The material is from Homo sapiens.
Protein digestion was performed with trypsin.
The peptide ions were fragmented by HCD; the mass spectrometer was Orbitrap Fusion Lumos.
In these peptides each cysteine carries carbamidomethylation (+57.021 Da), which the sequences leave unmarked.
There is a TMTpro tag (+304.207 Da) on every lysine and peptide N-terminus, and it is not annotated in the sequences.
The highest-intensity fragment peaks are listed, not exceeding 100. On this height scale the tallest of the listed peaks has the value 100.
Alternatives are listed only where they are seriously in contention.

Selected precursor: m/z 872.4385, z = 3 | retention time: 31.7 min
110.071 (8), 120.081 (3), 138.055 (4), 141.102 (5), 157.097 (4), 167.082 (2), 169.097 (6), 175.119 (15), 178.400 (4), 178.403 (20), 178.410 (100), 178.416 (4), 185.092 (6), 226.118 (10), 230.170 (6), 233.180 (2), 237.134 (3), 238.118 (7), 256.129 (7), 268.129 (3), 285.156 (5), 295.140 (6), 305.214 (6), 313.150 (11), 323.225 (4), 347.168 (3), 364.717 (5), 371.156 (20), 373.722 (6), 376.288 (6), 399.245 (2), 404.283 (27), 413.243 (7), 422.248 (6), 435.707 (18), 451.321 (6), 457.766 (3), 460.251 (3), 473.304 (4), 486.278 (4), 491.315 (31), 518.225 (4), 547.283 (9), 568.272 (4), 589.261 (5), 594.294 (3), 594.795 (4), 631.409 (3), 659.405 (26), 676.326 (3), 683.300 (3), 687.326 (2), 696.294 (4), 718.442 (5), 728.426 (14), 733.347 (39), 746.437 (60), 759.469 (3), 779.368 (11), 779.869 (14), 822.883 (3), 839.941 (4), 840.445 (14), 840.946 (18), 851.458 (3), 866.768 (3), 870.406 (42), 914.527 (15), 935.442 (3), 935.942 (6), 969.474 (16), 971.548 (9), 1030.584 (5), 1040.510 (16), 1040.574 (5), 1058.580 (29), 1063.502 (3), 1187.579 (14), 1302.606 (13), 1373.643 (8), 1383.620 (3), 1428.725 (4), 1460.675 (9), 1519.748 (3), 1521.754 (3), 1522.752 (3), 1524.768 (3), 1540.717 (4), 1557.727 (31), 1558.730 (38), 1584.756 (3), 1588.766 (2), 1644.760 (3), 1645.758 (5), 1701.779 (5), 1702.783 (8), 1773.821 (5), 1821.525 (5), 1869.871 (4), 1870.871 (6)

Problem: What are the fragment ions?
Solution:
b5 746.44
y8 870.41
y7 733.35
y15 iso1 1558.73
b2 491.32
y15 1557.73
b9 1058.58
b1 404.28
b4 659.41
internal PSAD 371.16
y8++ 435.71
y9 969.47
y10 1040.51
y1 175.12
b7 914.53
b5-H2O 728.43
y11 1187.58
y15++ iso1 779.87
y12 1302.61
internal SPAG 313.15
y15++ 779.37
internal PAG 226.12
b8 971.55
y14 1460.68
y5 547.28
H immonium 110.07
y17 iso1 1702.78
y13 1373.64
internal SPA-H2O 238.12
internal SPA 256.13
a1 376.29
y19++ iso1 935.94
internal SP 185.09
whole tag 305.21
internal PA 169.10
y19 iso1 1870.87
y17 1701.78
a9 1030.58
a5 718.44
y16 iso1 1645.76
b9-H2O 1040.57
internal PA-CO 141.10
internal PSADFA 589.26
y11++ iso1 594.80
internal SP-CO 157.10
y19 1869.87
internal PSADF 518.23
b2-H2O 473.30
b13 1428.73
y3 347.17
parent-NH3+++ 866.77
a4 631.41
y6 676.33
y19++ 935.44
y11++ 594.29
y16++ 822.88
y4 460.25
y16 1644.76
F immonium 120.08
internal VH 237.13
internal SP-H2O 167.08
y13++ 687.33

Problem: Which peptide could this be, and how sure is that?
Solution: {"VSPASPAGSPSADFAVHGESLGDR": "99%"}

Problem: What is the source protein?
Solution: Endosome-associated-trafficking regulator 1 (ENTR1, Q96C92), residues 239 to 262.

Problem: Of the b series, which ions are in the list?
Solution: b1, b2, b4, b5, b7, b8, b9 and b13.